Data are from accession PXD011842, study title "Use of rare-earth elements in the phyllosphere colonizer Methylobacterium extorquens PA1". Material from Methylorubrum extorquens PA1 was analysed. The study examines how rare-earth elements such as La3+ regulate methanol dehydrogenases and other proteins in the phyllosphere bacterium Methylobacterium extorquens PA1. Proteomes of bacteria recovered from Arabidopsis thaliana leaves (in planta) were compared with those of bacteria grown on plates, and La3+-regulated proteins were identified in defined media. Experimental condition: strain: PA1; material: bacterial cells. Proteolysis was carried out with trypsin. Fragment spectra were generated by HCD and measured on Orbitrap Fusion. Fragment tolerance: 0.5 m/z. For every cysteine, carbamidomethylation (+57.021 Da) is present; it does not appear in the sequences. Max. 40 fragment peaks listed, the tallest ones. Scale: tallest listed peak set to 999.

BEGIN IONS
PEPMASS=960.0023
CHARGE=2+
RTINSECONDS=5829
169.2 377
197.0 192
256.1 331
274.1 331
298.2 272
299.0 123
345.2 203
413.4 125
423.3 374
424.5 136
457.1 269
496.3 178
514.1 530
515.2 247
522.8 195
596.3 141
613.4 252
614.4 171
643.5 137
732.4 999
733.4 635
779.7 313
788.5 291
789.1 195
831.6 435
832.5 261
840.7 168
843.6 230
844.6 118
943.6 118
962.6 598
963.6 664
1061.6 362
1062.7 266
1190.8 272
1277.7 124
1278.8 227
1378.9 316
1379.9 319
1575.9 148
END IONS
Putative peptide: DTGAPVTSEVMVPLVFTR [0.99]
Elemental formula: C85H139N21O27S
Calculated mass: 1917.9870 Da
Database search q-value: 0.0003
Measured neutral mass: 1917.990 Da
Order taken from the database: D1-G3, P5-V6, P13-V15, F16-R18
Peak labels: y6 at 732.4, y8 at 962.6, y7 at 831.6, y3 at 423.3, y9 at 1061.6, b3 at 274.1, b3-18 at 256.1, y12 iso1 at 1379.9, y12 at 1378.9, y10 at 1190.8, y9 iso1 at 1062.7, y7 iso1 at 832.5, b4 at 345.2, y10(2+) at 596.3, y11 at 1277.7